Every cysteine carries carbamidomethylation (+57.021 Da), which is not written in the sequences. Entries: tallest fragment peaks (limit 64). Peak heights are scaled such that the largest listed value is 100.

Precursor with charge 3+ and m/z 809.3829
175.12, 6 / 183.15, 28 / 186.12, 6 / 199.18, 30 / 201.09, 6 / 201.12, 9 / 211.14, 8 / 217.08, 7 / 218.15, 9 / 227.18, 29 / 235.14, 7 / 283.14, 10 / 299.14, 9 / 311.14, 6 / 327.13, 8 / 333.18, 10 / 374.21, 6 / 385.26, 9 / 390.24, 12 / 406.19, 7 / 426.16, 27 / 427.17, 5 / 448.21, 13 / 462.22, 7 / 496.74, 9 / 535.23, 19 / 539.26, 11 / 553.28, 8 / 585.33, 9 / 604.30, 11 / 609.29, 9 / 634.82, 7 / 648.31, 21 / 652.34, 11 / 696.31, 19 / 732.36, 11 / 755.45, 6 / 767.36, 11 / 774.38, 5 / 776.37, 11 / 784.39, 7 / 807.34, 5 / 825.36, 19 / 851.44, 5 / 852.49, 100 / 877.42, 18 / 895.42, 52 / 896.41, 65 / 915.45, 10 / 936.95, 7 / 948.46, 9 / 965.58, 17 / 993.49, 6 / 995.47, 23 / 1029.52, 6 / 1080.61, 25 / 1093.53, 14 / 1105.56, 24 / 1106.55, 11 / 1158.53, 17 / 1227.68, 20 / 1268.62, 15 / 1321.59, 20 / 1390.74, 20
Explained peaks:
* 218.15 = y2
* 333.18 = y3
* 462.22 = y4
* 609.29 = y5
* 825.36 = y7
* 896.41 = y8
* 995.47 = y9
* 1158.53 = y10
* 1321.59 = y11
* 374.21 = b3
* 604.30 = b5
* 767.36 = b6
* 895.42 = b7
* 1105.56 = b9
* 1268.62 = b10
* 201.12 = y2-NH3
* 877.42 = b7-H2O
* 732.36 = internal PITEYQ
Best candidate: YPITEYQPIYYVAESFEDAK
Match probability: 95%
Calculated mass: 2425.1366 Da; Precursor mass error: -4.0 ppm; Matched intensity: 35%; Bonds covered: 13 of 19; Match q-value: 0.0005; Protein match: phenylalanine 4-monooxygenase (PSYICH_LOCUS2991, A0A9P0G8Q8); Residues: 388-407
Further peaks fit a co-eluting peptide: LIYFDLPGLAEPIR (2+, m/z 808.96): y1 175.12, b2 227.18, y3 385.26, b3 390.24, y5 585.33, b5 652.34, y8 852.49, y9 965.58, y10 1080.61, y11 1227.68, y12 1390.74

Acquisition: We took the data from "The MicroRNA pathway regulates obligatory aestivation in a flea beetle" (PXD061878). Sample species: Psylliodes chrysocephalus. Protease for the digest: trypsin. Instrument = Q Exactive; fragmentation = HCD.